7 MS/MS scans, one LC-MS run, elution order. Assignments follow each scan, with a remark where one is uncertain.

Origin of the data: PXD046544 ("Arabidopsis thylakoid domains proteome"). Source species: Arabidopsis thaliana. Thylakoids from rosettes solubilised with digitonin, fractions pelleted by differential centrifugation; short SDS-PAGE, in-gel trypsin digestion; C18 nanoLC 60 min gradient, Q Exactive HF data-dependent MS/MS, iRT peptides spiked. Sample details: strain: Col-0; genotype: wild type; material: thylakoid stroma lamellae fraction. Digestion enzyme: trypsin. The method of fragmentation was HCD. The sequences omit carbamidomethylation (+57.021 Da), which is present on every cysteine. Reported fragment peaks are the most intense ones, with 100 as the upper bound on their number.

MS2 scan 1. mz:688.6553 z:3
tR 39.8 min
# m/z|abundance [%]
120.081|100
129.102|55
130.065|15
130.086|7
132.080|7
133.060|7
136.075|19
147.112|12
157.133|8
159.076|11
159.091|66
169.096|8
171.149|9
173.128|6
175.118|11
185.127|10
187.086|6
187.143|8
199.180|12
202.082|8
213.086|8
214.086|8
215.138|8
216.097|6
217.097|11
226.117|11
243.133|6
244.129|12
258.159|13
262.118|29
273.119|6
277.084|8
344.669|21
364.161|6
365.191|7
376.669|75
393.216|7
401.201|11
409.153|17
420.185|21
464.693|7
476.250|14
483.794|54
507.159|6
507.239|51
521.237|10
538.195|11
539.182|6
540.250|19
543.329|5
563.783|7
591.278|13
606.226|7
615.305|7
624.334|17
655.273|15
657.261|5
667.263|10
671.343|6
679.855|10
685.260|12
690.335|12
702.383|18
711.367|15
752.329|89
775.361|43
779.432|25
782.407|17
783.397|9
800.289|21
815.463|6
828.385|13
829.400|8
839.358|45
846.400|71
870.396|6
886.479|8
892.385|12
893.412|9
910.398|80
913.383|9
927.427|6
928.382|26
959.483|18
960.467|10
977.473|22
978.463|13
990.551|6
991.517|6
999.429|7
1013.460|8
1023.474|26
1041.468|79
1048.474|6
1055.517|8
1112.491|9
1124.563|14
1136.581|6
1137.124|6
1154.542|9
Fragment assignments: 147.112 -> y1 +K, 540.250 -> y4 +MM[+31.9898]V, 655.273 -> y5 +D, 752.329 -> y6 +P, 376.669 -> y6²⁺, 839.358 -> y7 +S, 420.185 -> y7²⁺, 910.398 -> y8 +A, 1023.474 -> y9 +I, 262.118 -> b3 +GGF, 409.153 -> b4 +M[+15.9949], 538.195 -> b5 +E, 685.260 -> b6 +F, 800.289 -> b7 +D, 928.382 -> b8 +K, 464.693 -> b8²⁺, 1041.468 -> b9 +L, 521.237 -> b9²⁺, 1154.542 -> b10 +I, 129.102 -> y1-H2O, 130.086 -> y1-NH3, 892.385 -> y8-H2O, 893.412 -> y15-NH3²⁺, 977.473 -> b9-CH4SO, 157.133 -> internal IA-CO, 159.076 -> internal AS, 185.127 -> internal IA, 213.086 -> internal PD, 244.129 -> internal DK, 277.084 -> internal M[+15.9949]E, 507.159 -> internal PDMM[+31.9898], 539.182 -> internal M[+15.9949]EFD, 606.226 -> internal PDMM[+31.9898]V, 120.081 -> immonium F
Candidate: GGFM[+15.9949]EFDKLIASPDMM[+31.9898]VK
ID confidence: tentative, 55%
Other contenders: GGFM[+15.9949]EFDKLIASPDM[+31.9898]MVK (doubtful, 35%)
Positional isomers that this scan does not fully resolve.

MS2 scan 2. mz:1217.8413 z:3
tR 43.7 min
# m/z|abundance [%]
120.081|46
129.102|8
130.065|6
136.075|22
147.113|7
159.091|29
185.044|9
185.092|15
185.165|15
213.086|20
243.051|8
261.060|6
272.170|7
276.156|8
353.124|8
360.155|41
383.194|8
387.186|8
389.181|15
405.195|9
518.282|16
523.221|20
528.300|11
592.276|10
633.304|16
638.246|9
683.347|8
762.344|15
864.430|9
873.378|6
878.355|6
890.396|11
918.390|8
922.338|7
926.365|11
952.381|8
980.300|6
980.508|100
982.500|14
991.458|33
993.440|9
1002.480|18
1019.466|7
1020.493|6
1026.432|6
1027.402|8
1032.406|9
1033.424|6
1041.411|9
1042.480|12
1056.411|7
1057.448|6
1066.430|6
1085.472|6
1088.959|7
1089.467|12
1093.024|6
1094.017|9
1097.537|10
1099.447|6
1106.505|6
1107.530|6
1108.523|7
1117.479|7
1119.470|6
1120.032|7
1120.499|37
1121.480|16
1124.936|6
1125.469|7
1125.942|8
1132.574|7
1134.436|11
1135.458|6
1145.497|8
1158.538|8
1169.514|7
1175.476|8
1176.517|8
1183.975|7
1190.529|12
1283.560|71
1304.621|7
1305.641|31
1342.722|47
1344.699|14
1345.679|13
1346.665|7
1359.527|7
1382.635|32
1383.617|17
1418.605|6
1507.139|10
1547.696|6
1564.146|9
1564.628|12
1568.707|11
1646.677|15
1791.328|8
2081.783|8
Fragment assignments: 147.113 -> y1 +K, 276.156 -> y2 +E, 405.195 -> y3 +E, 518.282 -> y4 +I, 633.304 -> y5 +D, 762.344 -> y6 +E, 890.396 -> y7 +Q, 991.458 -> y8 +T, 1120.499 -> y9 +E, 1283.560 -> y10 +Y, 1382.635 -> y11 +V, 1568.707 -> y12 +W, 1564.146 -> y27²⁺, 213.086 -> b2 +DP, 360.155 -> b3 +F, 523.221 -> b4 +Y, 638.246 -> b5 +D, 1359.527 -> b11, 2081.783 -> b19, 1041.411 -> b19²⁺, 1134.436 -> b20²⁺ +W, 1183.975 -> b21²⁺ +V, 129.102 -> y1-H2O, 387.186 -> y3-H2O, 873.378 -> y7-NH3, 922.338 -> b17-H2O²⁺, 1032.406 -> b19-H2O²⁺, 1125.942 -> b20-NH3²⁺, 1175.476 -> b21-NH3²⁺, 185.092 -> a2, 120.081 -> immonium F, 136.075 -> immonium Y, 159.091 -> immonium W
Candidate: DPFYDSEEYRGDGGDGTGYWVYETQEDIEEK with an M+2 precursor
ID confidence: confident, 99%
Other contenders: n/a

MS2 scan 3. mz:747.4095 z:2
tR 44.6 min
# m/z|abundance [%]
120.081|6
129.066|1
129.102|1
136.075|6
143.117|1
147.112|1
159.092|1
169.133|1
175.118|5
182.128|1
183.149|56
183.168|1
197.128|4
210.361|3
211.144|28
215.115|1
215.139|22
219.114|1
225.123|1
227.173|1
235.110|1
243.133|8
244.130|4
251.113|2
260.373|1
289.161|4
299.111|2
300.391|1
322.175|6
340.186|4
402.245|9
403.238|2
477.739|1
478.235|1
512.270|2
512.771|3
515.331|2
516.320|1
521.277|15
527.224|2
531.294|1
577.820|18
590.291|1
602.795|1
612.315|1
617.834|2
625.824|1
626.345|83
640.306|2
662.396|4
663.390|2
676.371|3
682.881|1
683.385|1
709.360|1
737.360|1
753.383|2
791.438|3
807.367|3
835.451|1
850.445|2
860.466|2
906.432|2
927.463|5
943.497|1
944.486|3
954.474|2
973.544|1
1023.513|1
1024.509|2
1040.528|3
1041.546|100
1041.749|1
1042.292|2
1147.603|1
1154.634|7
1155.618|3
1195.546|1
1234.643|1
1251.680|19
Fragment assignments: 175.118 -> y1 +R, 289.161 -> y2 +N, 402.245 -> y3 +L, 515.331 -> y4 +I, 662.396 -> y5 +F, 791.438 -> y6 +E, 944.486 -> y7 +H[+15.9949], 1041.546 -> y8 +P, 521.277 -> y8²⁺, 1154.634 -> y9 +L, 577.820 -> y9²⁺, 1251.680 -> y10 +P, 626.345 -> y10²⁺, 682.881 -> y11²⁺ +I, 243.133 -> b2 +EI, 340.186 -> b3 +P, 927.463 -> y7-NH3, 512.270 -> y8-H2O²⁺, 1234.643 -> y10-NH3, 617.834 -> y10-NH3²⁺, 225.123 -> b2-H2O, 322.175 -> b3-H2O, 215.139 -> a2, 183.149 -> internal IP-CO, 211.144 -> internal IP, 227.173 -> internal IL, 251.113 -> internal PH[+15.9949], 527.224 -> internal PH[+15.9949]EF, 590.291 -> internal PLPH[+15.9949]E, 640.306 -> internal PH[+15.9949]EFI, 737.360 -> internal PLPH[+15.9949]EF, 120.081 -> immonium F, 512.771 -> y8-H2O²⁺+i, 683.385 -> y11²⁺+i
Candidate: EIPLPH[+15.9949]EFILNR
ID confidence: leaning, 75%
Other contenders: n/a

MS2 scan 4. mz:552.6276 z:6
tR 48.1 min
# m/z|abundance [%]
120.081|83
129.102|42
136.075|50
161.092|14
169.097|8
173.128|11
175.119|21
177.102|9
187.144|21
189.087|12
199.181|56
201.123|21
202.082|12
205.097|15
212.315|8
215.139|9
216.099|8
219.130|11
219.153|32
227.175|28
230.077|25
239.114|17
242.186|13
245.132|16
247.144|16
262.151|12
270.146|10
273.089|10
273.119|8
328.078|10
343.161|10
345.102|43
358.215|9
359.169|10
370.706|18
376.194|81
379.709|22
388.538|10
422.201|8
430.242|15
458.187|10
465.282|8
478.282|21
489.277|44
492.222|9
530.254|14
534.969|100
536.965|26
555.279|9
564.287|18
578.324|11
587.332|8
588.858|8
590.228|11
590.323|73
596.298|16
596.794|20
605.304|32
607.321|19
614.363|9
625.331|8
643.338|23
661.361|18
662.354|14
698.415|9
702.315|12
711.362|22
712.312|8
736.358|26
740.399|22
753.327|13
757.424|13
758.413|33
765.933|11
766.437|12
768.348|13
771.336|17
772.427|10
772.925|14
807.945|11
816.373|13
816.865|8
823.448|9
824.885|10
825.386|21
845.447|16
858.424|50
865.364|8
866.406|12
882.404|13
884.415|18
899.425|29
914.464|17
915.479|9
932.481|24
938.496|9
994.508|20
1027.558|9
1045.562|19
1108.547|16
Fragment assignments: 175.119 -> y1 +R, 262.151 -> y2 +S, 376.194 -> y3 +N, 489.277 -> y4 +L, 590.323 -> y5 +T, 661.361 -> y6 +A, 758.413 -> y7 +P, 379.709 -> y7²⁺, 845.447 -> y8 +S, 932.481 -> y9 +S, 1045.562 -> y10 +L, 587.332 -> y11²⁺ +K, 765.933 -> y14²⁺ +MLI, 227.175 -> b2 +II, 465.282 -> b4 +TH, 823.448 -> b7 +PNF, 994.508 -> b9 +NG, 1108.547 -> b10 +N, 605.304 -> b11²⁺ +T, 359.169 -> y3-NH3, 740.399 -> y7-H2O, 370.706 -> y7-H2O²⁺, 914.464 -> y9-H2O, 1027.558 -> y10-H2O, 578.324 -> y11-H2O²⁺, 757.424 -> y14-NH3²⁺, 596.298 -> b11-H2O²⁺, 596.794 -> b11-NH3²⁺, 824.885 -> b15-H2O²⁺, 825.386 -> b15-NH3²⁺, 199.181 -> a2, 169.097 -> internal PA, 173.128 -> internal LS-CO, 187.144 -> internal IT-CO, 201.123 -> internal LS, 202.082 -> internal NS, 215.139 -> internal IT, 216.099 -> internal NT, 230.077 -> internal DN, 239.114 -> internal TH, 242.186 -> internal IK, 245.132 -> internal IM, 270.146 -> internal PAT, 273.119 -> internal GNT, 343.161 -> internal LDN, 345.102 -> internal DND, 358.215 -> internal IML, 458.187 -> internal LDND, 120.081 -> immonium F, 766.437 -> y14²⁺+i
Candidate: IITHPNFNGNTLDNDIMLIKLSSPATLNSR with an M+1 precursor
ID confidence: confident, 98%
Other contenders: n/a

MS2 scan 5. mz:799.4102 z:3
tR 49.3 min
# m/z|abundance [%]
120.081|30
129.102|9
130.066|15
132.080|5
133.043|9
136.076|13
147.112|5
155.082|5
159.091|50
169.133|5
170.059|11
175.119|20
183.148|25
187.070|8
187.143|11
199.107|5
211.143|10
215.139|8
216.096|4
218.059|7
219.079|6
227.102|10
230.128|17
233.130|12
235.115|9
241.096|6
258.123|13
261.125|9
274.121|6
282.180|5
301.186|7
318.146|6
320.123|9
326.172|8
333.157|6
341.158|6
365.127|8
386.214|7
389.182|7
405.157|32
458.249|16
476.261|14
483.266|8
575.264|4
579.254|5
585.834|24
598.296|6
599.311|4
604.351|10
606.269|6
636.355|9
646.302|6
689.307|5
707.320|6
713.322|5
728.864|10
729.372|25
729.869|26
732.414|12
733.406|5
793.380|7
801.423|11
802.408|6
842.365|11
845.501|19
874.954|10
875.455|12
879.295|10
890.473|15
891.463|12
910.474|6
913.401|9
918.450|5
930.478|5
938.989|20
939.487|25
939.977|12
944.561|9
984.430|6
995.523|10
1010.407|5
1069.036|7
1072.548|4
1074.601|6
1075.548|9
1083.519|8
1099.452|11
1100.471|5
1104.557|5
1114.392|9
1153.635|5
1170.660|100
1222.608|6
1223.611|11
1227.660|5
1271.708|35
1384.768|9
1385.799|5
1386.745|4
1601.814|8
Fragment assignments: 175.119 -> y1 +R, 995.523 -> y16²⁺, 1069.036 -> y17²⁺ +M[+15.9949], 120.081 -> immonium F, 136.076 -> immonium Y, 159.091 -> immonium W
Candidate: GISM[+15.9949]TGFVSWFIWRSAYLTR with an M+2 precursor
ID confidence: doubtful, 30%
Other contenders: n/a

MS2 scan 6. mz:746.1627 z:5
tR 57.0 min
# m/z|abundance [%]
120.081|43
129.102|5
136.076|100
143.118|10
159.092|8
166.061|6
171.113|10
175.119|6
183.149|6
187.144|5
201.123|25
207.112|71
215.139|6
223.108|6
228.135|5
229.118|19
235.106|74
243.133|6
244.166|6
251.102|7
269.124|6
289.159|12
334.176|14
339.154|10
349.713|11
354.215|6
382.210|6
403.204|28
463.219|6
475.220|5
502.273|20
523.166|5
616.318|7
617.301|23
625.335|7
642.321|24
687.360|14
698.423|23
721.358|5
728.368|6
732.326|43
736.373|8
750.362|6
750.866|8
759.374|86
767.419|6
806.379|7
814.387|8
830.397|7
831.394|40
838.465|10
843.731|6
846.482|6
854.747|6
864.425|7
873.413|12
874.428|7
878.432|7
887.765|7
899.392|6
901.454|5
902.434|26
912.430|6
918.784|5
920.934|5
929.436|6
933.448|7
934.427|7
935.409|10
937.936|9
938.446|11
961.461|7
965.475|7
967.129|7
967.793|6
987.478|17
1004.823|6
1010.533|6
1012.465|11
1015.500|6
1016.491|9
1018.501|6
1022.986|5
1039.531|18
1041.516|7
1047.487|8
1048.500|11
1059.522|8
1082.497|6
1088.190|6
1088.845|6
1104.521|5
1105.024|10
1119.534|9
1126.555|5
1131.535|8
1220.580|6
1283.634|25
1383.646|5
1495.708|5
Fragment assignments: 175.119 -> y1 +R, 289.159 -> y3 +GG, 403.204 -> y4 +N, 502.273 -> y5 +V, 617.301 -> y6 +D, 732.326 -> y7 +D, 831.394 -> y8 +V, 902.434 -> y9 +A, 1015.500 -> y10 +I, 1283.634 -> y13 +PGN, 642.321 -> y13²⁺, 759.374 -> y15²⁺ +PH, 920.934 -> y18²⁺ +HAD, 843.731 -> y24³⁺, 967.129 -> y27³⁺ +EQI, 1004.823 -> y28³⁺ +L, 1088.190 -> y30³⁺ +SY, 235.106 -> b2 +YA, 334.176 -> b3 +V, 463.219 -> b4 +E, 1104.521 -> b19²⁺, 965.475 -> b26³⁺, 750.362 -> y15-H2O²⁺, 750.866 -> y15-NH3²⁺, 912.430 -> y18-NH3²⁺, 207.112 -> a2, 143.118 -> internal AV-CO, 171.113 -> internal AV, 201.123 -> internal LS, 215.139 -> internal LE-CO, 223.108 -> internal SY-CO, 228.135 -> internal NI, 229.118 -> internal VE, 243.133 -> internal LE, 251.102 -> internal SY, 269.124 -> internal PGN, 382.210 -> internal PGNI, 616.318 -> internal PHPGNI, 120.081 -> immonium F, 136.076 -> immonium Y, 1105.024 -> b19²⁺+i
Candidate: YAVESYLEQILSHGFFHADPHPGNIAVDDVNGGR with an M+2 precursor
ID confidence: confident, 99%
Other contenders: n/a

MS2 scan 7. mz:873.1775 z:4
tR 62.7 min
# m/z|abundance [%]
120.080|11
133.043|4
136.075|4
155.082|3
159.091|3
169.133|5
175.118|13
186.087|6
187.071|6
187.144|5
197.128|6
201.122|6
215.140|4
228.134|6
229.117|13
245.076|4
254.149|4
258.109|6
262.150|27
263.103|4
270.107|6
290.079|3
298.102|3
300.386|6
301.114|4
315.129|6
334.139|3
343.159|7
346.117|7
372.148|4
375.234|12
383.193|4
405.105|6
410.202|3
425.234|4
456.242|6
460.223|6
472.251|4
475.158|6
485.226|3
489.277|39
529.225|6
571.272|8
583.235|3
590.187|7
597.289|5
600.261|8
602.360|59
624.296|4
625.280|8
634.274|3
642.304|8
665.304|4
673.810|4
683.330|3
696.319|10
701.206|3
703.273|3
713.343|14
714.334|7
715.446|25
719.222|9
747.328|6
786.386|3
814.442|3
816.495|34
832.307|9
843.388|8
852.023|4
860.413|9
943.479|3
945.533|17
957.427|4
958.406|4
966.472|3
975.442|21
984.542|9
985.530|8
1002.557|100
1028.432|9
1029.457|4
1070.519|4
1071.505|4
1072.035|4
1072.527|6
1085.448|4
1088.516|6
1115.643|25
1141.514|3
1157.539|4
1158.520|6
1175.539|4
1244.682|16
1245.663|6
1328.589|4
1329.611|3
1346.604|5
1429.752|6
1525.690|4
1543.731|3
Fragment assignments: 175.118 -> y1 +R, 262.150 -> y2 +S, 375.234 -> y3 +L, 489.277 -> y4 +N, 602.360 -> y5 +L, 715.446 -> y6 +L, 816.495 -> y7 +T, 945.533 -> y8 +E, 1002.557 -> y9 +G, 1115.643 -> y10 +L, 1244.682 -> y11 +E, 1429.752 -> y13 +GQ, 1072.035 -> y19²⁺, 229.117 -> b2 +LD, 456.242 -> b4 +LN, 571.272 -> b5 +D, 642.304 -> b6 +A, 713.343 -> b7 +A, 860.413 -> b8 +F, 975.442 -> b9 +D, 1088.516 -> b10 +L, 1175.539 -> b11 +S, 1346.604 -> b13 +NG, 472.251 -> y4-NH3, 984.542 -> y9-H2O, 985.530 -> y9-NH3, 786.386 -> y14-H2O²⁺, 624.296 -> b6-H2O, 625.280 -> b6-NH3, 696.319 -> b7-NH3, 843.388 -> b8-NH3, 957.427 -> b9-H2O, 958.406 -> b9-NH3, 1070.519 -> b10-H2O, 1071.505 -> b10-NH3, 1157.539 -> b11-H2O, 1158.520 -> b11-NH3, 1328.589 -> b13-H2O, 1329.611 -> b13-NH3, 1525.690 -> b15-NH3, 201.122 -> a2, 155.082 -> internal GP, 169.133 -> internal PV-CO, 186.087 -> internal GQ, 187.071 -> internal DA, 187.144 -> internal TL-CO, 197.128 -> internal PV, 215.140 -> internal TL, 228.134 -> internal LN, 245.076 -> internal DE, 254.149 -> internal GPV, 258.109 -> internal QE, 263.103 -> internal FD, 290.079 -> internal EC, 301.114 -> internal NDA, 315.129 -> internal GQE, 334.139 -> internal AFD, 343.159 -> internal DLN, 346.117 -> internal CGQ, 372.148 -> internal NDAA, 405.105 -> internal DEC, 475.158 -> internal ECGQ, 120.080 -> immonium F, 133.043 -> immonium C(cam), 1072.527 -> y19²⁺+i
Candidate: LDLNDAAFDLSNGPVIDECGQELGETLLNLSR with an M+1 precursor
ID confidence: confident, 98%
Other contenders: n/a